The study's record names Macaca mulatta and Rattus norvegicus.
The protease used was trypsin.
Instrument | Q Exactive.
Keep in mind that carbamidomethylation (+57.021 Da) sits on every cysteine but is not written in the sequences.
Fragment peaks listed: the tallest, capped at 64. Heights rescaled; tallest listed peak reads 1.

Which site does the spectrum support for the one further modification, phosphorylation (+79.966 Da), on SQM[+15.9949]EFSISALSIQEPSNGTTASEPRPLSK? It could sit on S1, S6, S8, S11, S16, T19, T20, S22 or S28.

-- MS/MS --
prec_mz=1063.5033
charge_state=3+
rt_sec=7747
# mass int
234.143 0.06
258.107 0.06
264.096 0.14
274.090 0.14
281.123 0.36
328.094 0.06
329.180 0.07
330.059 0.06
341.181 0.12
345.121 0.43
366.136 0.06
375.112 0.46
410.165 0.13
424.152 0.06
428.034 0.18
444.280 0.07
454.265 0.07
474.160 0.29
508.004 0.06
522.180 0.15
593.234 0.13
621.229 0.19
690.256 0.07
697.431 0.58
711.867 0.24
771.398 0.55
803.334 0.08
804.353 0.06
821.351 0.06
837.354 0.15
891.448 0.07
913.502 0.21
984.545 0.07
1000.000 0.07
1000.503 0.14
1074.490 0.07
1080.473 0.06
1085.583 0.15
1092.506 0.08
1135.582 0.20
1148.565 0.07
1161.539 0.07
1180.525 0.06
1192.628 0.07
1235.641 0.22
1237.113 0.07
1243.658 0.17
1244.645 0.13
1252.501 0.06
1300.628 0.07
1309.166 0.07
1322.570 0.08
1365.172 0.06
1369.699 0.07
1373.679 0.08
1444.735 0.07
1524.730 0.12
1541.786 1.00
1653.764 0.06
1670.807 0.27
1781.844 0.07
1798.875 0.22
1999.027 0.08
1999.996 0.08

Ion(s) y24^2 at 1235.641, y25^2 at 1309.166 and y26^2 at 1373.679: match for S1, no match for S6. A modification at S1 accounts for y22^2 at 1135.582, y24^2 at 1235.641 and y26^2 at 1373.679, whereas one at S8 does not. Looking at y22^2 at 1135.582, y24^2 at 1235.641 and y19 at 1999.027, the match is with S1, not with S11. S[+79.9663]QM[+15.9949]EFSISALSIQEPSNGTTASEPRPLSK, modified at S1.

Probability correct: 0.99
What each peak is: {"y2": 234.143, "int QE": 258.107, "int SIQ": 329.180, "b3-H3PO4": 345.121, "int M[+15.9949]EF": 424.152, "y4": 444.280, "b4-H3PO4": 474.160, "b5-H3PO4": 621.229, "y6": 697.431, "y15^2": 771.398, "b7-H3PO4": 821.351, "y17-NH3^2": 891.448, "y8": 913.502, "y9": 984.545, "y19^2": 1000.000, "y19^2 isotope": 1000.503, "y10": 1085.583, "b10-H3PO4": 1092.506, "y22^2": 1135.582, "y24^2": 1235.641, "y12": 1243.658, "y25^2": 1309.166, "y26-NH3^2": 1365.172, "y26^2": 1373.679, "y14": 1444.735, "y15-NH3": 1524.730, "y15": 1541.786, "y16": 1670.807, "y17-NH3": 1781.844, "y17": 1798.875, "y19": 1999.027}